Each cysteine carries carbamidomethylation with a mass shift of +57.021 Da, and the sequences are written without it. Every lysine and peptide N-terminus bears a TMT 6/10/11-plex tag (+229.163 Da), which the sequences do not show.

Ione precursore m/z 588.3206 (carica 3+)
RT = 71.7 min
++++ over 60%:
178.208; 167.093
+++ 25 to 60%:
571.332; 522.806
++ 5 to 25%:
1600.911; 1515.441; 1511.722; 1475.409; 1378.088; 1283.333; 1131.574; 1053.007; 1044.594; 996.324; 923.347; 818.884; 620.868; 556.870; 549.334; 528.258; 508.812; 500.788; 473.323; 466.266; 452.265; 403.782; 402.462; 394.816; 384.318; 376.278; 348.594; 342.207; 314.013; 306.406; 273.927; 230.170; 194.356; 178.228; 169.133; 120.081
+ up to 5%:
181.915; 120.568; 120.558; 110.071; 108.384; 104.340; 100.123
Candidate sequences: {"ARPEFTLPVHFYG": "55%"}
Peak labels: 110.071 = immonium H, 120.081 = immonium F, 230.170 = whole tag, 342.207 = b4^2, 466.266 = b6^2, 522.806 = b7^2, 571.332 = b8^2, 620.868 = b9^2

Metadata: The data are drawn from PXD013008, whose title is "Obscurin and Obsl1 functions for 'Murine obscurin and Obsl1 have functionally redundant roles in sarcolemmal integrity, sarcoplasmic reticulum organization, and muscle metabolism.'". Derived from Mus musculus. Experimental condition: run type: fraction series; material: tibialis anterior muscle. The proteins had been digested by trypsin. Acquisition: HCD on LTQ Orbitrap Elite.